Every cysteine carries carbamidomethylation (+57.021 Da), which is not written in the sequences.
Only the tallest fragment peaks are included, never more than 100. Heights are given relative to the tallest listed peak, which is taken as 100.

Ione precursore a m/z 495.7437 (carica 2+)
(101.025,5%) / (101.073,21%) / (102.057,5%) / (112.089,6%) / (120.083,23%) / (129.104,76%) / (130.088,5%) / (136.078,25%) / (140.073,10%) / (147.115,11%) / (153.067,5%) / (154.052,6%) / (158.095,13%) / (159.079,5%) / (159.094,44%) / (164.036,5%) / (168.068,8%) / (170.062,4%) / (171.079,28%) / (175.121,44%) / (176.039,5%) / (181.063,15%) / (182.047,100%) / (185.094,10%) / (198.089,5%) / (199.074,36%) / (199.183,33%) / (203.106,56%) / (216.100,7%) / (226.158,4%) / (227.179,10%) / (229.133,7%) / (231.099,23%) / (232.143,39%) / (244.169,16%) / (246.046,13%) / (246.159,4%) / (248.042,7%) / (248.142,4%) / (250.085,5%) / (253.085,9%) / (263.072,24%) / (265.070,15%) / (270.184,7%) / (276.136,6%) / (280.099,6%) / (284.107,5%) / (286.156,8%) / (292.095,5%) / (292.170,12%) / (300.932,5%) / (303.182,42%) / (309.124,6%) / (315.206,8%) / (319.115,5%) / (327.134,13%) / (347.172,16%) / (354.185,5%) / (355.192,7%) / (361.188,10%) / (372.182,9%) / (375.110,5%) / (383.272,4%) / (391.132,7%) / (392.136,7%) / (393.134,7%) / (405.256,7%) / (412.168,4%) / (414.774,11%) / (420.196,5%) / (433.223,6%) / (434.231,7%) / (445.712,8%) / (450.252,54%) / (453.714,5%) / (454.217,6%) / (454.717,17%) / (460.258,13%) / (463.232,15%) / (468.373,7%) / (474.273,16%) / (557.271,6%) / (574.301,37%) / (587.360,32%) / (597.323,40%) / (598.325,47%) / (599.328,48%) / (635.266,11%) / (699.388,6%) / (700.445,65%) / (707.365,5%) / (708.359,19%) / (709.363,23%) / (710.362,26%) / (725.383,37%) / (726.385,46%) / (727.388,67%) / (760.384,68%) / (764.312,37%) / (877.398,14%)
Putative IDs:
- TEWNLDGR, probability 99%
Mods: none; Monoisotopic mass: 989.4567 Da; Matched intensity: 21%; Cleavages seen: 6 of 7; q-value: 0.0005
Labelled peaks: 175.121 [y1]; 232.143 [y2]; 347.172 [y3]; 460.258 [y4]; 574.301 [y5]; 760.384 [y6]; 231.099 [b2]; 158.095 [y1-NH3]; 557.271 [y5-NH3]; 372.182 [y6-NH3++]; 203.106 [a2]; 102.057 [Imm-E]; 112.089 [Imm-R-NH3]; 159.094 [Imm-W]
Likely also present: DM[+15.9949]QFFGAR (2+, m/z 494.23): 246.159 [y2]; 263.072 [b2]; 303.182 [y3]; 391.132 [b3]; 450.252 [y4]; 597.323 [y5]; 725.383 [y6]

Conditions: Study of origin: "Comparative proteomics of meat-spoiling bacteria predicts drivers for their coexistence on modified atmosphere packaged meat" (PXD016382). Experimental condition: material: bacterial cells; medium: meat simulation medium; time: exponential growth phase. Protease: trypsin. Instrument and fragmentation method: Q Exactive HF-X, HCD.